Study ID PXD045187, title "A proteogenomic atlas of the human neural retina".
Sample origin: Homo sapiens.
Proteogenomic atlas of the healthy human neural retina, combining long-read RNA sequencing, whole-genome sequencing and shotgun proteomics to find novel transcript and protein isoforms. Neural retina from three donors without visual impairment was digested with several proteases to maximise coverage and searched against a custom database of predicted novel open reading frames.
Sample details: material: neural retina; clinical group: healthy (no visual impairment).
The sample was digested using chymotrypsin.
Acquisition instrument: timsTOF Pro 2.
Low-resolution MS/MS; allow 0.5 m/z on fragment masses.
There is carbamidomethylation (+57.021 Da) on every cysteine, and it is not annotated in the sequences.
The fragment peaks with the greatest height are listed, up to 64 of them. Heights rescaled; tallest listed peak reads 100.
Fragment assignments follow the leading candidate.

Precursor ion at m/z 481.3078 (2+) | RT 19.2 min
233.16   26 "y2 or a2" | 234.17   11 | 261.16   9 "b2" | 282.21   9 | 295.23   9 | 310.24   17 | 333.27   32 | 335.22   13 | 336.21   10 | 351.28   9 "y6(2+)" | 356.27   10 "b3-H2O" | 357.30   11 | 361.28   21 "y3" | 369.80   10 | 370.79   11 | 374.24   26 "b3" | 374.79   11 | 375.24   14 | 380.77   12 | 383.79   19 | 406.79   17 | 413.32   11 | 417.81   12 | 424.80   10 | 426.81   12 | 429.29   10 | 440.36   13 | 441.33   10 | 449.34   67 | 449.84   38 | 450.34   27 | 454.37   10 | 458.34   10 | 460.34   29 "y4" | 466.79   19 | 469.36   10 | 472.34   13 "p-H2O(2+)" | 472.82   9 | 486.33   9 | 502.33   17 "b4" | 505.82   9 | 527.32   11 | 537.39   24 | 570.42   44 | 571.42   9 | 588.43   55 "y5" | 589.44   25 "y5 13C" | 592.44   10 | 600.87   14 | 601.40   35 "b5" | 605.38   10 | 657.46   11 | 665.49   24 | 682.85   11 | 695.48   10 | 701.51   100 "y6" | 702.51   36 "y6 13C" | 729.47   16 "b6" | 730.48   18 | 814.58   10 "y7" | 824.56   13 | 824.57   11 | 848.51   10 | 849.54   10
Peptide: M(+15.99)LIKVKTL, 99%
Modified residues: oxidation on M1 | Calculated mass: 960.6042 Da | Bonds covered: 6 of 7 | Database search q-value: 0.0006 | Protein's organism: Homo sapiens | Neutral mass: 960.601 Da